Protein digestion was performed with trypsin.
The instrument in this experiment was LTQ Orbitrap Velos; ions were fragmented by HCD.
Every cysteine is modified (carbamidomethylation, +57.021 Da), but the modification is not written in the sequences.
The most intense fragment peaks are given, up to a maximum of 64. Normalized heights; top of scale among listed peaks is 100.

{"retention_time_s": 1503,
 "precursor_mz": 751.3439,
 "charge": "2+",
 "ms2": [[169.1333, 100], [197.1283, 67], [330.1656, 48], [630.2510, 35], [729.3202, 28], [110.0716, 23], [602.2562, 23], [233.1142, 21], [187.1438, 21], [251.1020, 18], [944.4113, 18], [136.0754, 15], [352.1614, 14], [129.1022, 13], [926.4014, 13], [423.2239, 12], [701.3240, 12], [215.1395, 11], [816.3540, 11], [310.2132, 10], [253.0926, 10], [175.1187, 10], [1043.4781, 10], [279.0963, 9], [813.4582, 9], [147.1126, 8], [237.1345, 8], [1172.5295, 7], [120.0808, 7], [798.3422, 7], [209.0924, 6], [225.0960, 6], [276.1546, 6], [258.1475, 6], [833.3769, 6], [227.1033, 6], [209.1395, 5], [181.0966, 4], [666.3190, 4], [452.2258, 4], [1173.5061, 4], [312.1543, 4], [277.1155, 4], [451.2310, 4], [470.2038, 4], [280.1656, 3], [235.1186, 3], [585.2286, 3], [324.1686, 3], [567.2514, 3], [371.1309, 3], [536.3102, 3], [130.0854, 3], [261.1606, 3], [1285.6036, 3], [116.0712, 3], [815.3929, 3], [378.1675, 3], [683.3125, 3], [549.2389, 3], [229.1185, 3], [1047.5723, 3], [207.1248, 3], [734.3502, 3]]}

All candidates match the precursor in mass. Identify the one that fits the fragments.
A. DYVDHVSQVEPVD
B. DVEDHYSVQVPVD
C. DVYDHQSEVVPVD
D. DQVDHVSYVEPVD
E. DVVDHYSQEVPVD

Answer: A

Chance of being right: 99%
Fragment assignments: y3 = 330.17; b5 = 630.25; b6 = 729.32; Imm-H = 110.07; a5 = 602.26; y2 = 233.11; a2 = 251.10; b8 = 944.41; Imm-Y = 136.08; int VDH = 352.16; b8-H2O = 926.40; a6 = 701.32; b7 = 816.35; b9 = 1043.48; b2 = 279.10; b10 = 1172.53; b7-H2O = 798.34; int HVSQ = 452.23; y3-H2O = 312.15; int VDHV = 451.23; int HVS = 324.17; b3 = 378.17